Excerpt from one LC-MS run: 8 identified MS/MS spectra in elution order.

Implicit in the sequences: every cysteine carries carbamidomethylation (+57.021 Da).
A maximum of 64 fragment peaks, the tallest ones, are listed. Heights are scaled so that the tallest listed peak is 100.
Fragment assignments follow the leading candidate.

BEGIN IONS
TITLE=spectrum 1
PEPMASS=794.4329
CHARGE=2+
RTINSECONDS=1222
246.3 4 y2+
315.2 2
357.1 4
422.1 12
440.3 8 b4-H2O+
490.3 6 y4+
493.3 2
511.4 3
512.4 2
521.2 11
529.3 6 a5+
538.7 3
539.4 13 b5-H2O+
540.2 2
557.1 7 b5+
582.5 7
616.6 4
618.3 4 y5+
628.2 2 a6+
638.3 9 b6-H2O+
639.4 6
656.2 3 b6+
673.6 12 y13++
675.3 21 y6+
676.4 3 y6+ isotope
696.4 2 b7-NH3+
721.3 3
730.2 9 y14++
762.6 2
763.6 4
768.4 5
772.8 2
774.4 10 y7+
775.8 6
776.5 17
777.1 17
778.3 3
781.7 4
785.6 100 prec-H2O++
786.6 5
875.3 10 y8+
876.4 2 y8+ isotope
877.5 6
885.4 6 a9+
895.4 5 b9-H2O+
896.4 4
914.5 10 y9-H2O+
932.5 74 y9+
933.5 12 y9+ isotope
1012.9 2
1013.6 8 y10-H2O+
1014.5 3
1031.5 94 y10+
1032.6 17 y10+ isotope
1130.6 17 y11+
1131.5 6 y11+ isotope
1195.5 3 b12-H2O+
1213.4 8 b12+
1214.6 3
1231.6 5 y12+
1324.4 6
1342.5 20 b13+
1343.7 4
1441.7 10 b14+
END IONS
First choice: ELNTVVGTVGKDEVK
Confidence in the match: very strong
Backbone bonds with an ion: 14 of 14

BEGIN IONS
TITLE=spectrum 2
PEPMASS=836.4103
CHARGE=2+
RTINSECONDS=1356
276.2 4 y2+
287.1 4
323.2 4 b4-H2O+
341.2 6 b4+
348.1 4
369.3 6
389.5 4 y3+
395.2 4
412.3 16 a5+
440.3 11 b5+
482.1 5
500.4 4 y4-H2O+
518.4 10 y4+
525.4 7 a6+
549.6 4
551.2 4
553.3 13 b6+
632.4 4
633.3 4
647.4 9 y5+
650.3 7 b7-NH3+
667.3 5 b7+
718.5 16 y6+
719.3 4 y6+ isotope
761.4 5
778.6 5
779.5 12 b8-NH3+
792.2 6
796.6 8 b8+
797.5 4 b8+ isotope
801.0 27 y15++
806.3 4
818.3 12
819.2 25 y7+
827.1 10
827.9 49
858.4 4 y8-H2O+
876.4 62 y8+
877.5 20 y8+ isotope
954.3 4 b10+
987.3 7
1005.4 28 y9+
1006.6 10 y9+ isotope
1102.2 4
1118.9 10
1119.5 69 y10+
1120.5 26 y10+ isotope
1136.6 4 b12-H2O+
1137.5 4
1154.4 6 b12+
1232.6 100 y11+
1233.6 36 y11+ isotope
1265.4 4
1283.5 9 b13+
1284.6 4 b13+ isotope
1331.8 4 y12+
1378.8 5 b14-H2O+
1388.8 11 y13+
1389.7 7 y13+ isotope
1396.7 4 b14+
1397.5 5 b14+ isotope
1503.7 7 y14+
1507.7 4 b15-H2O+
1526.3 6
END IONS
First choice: APDGVLNEGTAEEIEK
Confidence in the match: very strong
Backbone bonds with an ion: 14 of 15
From protein: AAA family ATPase (FXB42_03280, A0A5D0WUD9)

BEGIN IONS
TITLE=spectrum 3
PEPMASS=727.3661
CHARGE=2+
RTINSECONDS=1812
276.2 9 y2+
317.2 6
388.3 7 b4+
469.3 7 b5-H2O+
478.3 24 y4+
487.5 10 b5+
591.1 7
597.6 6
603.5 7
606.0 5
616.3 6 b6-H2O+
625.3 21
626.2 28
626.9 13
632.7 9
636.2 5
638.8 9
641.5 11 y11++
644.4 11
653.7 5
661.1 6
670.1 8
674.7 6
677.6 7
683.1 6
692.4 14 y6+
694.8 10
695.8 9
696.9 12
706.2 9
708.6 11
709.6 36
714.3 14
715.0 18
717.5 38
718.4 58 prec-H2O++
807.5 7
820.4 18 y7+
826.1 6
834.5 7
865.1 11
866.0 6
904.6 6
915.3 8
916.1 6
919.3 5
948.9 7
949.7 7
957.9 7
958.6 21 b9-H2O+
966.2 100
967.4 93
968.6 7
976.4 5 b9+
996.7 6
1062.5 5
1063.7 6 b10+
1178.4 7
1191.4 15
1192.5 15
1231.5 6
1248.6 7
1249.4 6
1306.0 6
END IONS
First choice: TATNVFQTISDTR
Confidence in the match: very strong
Backbone bonds with an ion: 8 of 12
From protein: Flagellar hook-associated protein 1 (flgK, A0A5D0WP00)

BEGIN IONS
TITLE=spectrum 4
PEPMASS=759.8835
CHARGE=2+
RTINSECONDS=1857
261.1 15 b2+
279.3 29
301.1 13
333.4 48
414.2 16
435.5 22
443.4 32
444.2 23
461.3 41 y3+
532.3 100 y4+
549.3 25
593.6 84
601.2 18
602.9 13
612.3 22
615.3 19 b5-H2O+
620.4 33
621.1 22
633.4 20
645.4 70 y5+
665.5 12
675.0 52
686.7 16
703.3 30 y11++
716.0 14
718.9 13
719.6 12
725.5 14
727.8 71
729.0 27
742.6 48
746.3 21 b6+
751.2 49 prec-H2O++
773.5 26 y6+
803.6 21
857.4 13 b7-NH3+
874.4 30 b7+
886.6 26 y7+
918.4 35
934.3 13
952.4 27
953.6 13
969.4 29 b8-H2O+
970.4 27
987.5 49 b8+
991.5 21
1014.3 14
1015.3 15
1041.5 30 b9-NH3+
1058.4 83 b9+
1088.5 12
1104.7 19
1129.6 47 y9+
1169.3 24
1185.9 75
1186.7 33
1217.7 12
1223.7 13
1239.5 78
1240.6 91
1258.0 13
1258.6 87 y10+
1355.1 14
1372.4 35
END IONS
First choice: IM[+15.9949]ENELQLAQWK
Confidence in the match: very strong
Backbone bonds with an ion: 8 of 11
From protein: 2,3-diketo-L-gulonate-binding periplasmic protein YiaO (yiaO_1, A0A136WHI4)

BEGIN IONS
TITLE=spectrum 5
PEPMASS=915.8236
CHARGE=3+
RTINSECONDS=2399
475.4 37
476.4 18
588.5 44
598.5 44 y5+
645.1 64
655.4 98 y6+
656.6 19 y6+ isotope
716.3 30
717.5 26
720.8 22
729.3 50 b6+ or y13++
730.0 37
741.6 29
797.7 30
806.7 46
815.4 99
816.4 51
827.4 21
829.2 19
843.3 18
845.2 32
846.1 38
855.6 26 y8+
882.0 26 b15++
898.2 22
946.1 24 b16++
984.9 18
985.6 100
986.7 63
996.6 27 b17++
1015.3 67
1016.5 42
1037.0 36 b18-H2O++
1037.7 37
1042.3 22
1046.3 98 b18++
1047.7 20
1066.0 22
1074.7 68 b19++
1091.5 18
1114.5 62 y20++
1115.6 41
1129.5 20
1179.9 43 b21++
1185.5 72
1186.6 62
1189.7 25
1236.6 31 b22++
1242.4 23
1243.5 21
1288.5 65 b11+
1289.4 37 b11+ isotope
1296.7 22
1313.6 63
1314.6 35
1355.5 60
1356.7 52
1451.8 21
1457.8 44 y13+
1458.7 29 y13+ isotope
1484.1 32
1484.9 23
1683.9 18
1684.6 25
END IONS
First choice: IKEM[+15.9949]NPDVVFVPDYVQTVGPILQK
Confidence in the match: very strong
Backbone bonds with an ion: 9 of 23

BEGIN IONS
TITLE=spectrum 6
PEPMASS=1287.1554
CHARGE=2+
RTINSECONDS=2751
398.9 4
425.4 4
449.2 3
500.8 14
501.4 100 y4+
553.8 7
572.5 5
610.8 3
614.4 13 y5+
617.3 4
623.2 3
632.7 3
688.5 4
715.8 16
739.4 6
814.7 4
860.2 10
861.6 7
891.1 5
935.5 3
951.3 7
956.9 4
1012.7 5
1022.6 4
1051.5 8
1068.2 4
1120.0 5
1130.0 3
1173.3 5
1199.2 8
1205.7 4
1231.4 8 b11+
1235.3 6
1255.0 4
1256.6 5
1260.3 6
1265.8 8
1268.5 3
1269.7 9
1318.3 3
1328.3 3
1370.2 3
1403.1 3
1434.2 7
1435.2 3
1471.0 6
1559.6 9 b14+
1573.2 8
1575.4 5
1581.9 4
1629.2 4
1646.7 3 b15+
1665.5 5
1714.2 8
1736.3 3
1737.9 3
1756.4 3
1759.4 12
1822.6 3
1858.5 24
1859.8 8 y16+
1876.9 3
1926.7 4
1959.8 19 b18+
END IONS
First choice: NAQIASEFLQENVDSLVTIPNDR
Confidence in the match: strong
Backbone bonds with an ion: 6 of 22
From protein: Cell division protein FtsZ (ftsZ, A0A1F2PHG6)

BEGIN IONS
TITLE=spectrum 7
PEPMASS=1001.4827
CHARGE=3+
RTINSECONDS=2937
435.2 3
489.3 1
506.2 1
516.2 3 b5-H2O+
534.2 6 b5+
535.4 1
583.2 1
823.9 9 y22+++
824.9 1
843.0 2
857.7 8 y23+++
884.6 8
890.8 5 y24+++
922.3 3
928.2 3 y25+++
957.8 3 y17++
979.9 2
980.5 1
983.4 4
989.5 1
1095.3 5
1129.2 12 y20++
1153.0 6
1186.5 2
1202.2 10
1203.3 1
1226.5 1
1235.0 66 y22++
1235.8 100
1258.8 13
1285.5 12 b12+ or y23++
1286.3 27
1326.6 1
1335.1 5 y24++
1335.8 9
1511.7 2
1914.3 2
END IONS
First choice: GYIVTPDPMDPVIQAAFNDGAIHEFER
Confidence in the match: strong
Backbone bonds with an ion: 6 of 26

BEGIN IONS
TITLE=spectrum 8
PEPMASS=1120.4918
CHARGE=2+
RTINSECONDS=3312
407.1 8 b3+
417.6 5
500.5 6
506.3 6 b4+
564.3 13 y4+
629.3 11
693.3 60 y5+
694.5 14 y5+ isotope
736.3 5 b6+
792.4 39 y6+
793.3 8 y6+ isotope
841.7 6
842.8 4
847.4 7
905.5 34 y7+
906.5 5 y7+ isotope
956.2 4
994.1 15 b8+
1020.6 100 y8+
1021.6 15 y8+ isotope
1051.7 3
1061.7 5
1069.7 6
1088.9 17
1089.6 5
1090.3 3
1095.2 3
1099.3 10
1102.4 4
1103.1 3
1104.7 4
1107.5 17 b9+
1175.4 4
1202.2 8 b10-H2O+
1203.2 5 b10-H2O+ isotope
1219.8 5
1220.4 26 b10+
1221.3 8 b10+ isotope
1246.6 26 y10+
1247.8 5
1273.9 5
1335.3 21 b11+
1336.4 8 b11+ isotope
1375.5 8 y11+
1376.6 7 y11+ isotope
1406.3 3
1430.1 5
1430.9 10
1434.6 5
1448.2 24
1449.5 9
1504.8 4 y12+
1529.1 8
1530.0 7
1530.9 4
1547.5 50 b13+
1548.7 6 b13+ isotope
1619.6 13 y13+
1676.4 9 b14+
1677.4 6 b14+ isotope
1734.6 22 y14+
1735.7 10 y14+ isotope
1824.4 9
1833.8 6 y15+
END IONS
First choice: CDMVDDEELLDLVEM[+15.9949]EIR
Confidence in the match: very strong
Backbone bonds with an ion: 12 of 17
From protein: Elongation factor Tu (tuf, A0A136WDQ3)

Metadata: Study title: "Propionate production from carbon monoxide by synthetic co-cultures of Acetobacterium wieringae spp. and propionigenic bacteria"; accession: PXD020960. The study covers Acetobacterium wieringae and Anaerotignum neopropionicum DSM 3847. Sample details: strain: Acetobacterium wieringae strain JM + Anaerotignum neopropionicum DSM 3847; material: cell pellet; treatment: carbon monoxide with 20 mM acetate; medium: basal medium with 1 mM formate, 0.1 g/L yeast extract, 20 mM acetate, CO/N2/CO2 (50:30:20) headspace; time: day 4; extract: SDS lysate, in-gel trypsin digest; fraction: gel slice 2. Enzyme: trypsin. Fragmentation: CID; instrument: LTQ Orbitrap. Fragment masses are of low resolution, good to about 0.5 m/z.